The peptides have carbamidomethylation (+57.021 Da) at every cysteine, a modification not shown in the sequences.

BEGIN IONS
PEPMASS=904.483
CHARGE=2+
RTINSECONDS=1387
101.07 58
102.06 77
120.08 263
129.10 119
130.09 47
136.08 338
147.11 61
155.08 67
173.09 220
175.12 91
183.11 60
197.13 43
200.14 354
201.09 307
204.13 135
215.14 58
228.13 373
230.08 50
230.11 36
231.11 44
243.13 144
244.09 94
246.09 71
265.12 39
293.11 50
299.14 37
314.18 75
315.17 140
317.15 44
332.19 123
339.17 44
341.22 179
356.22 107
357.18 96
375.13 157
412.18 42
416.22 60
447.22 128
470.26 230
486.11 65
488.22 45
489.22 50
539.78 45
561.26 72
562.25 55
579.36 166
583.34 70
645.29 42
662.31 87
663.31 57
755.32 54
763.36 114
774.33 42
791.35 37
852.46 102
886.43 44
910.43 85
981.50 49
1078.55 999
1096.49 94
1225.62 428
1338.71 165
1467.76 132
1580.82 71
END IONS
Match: NILELFPESADYLKR (firm)
Modified residues: none; Monoisotopic mass: 1806.9516 Da; Backbone bonds with an ion: 9 of 14; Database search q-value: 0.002; Organism: Vibrio cholerae; Neutral mass: 1806.951 Da; Stretches of unproven order: N1-I2, S9-D11, Y12-K14
Annotated peaks:
mz,ion
175.12,y1
579.36,y4
852.46,y7
981.50,y8
1078.55,y9
539.78,y9^2+
1225.62,y10
1338.71,y11
1467.76,y12
1580.82,y13
228.13,b2
341.22,b3
470.26,b4
583.34,b5
200.14,a2
215.14,LE-28 internal
243.13,LE internal
356.22,ILE internal
102.06,Imm-E
120.08,Imm-F
136.08,Imm-Y

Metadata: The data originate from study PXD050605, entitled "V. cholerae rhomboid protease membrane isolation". Taxon: Vibrio cholerae O1 biovar El Tor str. N16961. Membrane fractions of Vibrio cholerae wild type, a glpG deletion mutant and an rssP insertion mutant were compared by label-free proteomics. The aim was to find proteins that need the rhomboid proteases GlpG or RssP for membrane localization. Experimental condition: strain: N16961; material: membrane fraction; fraction: gel band 10. Digestion enzyme: trypsin. Tandem mass spectra were obtained on Orbitrap Fusion Lumos.